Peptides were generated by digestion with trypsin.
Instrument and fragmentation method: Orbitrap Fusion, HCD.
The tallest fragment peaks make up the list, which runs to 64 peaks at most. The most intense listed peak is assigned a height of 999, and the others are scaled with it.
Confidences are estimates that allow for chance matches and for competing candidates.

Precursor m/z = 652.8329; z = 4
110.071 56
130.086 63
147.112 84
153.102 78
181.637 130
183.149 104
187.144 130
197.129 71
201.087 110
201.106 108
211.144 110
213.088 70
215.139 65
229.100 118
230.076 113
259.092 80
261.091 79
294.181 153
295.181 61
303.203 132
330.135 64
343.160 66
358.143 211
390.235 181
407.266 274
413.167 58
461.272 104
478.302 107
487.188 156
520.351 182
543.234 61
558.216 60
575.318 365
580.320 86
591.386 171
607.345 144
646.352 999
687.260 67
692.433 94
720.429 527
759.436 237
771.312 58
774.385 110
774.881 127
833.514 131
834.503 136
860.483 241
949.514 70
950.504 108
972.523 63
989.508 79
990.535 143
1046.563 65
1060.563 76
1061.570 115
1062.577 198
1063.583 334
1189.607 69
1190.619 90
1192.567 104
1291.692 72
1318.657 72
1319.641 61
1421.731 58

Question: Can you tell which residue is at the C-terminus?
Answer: Lysine (K)

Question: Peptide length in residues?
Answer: Number of residues: 25.

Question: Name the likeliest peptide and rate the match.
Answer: IPPVLAELNDPMEEAETIANASGVK (very high, 99%)

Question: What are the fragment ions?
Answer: {"y1-NH3": 130.086, "y1": 147.112, "a2": 183.149, "int. TI-CO": 187.144, "int. PV": 197.129, "int. AE": 201.087, "int. PM-CO": 201.106, "b2": 211.144, "int. DP": 213.088, "int. TI": 215.139, "int. PM": 229.100, "int. ND": 230.076, "int. EE": 259.092, "int. ME": 261.091, "int. PPV": 294.181, "y3": 303.203, "int. LND": 343.160, "int. PME": 358.143, "y4": 390.235, "b4": 407.266, "y5": 461.272, "int. PPVLA": 478.302, "int. PMEE": 487.188, "b5": 520.351, "y6": 575.318, "b6": 591.386, "int. PPVLAE": 607.345, "y7": 646.352, "a7": 692.433, "b7": 720.429, "y8": 759.436, "b8": 833.514, "y9": 860.483, "y11": 1060.563, "b10": 1062.577, "y12": 1189.607, "y12 M+1": 1190.619, "y13": 1318.657}

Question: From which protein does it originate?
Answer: DEAD-box ATP-dependent RNA helicase 35 (RH35, Q9LU46), residues 524 to 548 (shared; other genes: 3).

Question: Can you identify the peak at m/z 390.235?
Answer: m/z 390.235 represents y4, namely the last 4 residues (SGVK), charge 1+.